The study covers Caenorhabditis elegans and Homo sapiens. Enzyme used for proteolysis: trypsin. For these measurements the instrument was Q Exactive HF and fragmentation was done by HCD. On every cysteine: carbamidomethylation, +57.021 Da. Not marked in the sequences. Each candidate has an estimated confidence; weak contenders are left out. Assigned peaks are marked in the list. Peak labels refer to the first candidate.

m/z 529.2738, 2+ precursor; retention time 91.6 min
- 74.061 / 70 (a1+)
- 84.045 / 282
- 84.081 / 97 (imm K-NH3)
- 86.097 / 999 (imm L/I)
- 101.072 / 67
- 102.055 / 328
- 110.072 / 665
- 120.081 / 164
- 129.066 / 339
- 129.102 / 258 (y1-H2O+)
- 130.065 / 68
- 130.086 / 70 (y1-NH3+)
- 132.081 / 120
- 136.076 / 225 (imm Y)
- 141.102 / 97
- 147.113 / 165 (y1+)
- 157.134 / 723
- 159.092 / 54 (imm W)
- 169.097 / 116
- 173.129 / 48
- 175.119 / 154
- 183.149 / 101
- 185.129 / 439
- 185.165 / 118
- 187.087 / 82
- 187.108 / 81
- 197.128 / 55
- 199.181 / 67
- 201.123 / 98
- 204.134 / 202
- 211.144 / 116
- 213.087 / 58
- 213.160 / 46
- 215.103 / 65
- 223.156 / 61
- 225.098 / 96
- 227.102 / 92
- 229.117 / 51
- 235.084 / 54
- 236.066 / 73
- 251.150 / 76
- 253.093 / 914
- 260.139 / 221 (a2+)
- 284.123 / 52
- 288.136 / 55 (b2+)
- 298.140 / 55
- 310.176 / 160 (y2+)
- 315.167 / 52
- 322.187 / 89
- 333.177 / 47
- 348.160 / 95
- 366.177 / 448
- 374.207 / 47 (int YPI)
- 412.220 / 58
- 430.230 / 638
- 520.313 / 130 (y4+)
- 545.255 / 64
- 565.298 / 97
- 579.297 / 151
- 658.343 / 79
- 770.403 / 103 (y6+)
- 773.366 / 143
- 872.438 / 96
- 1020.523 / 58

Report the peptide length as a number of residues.
8 amino acid residues.

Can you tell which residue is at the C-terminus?
Lysine, K.

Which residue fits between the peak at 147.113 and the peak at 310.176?
The residue mass of tyrosine (Y) is 163.063, which matches the gap of 163.063.

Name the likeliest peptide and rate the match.
TWSYPIYK
Match confidence: 0.95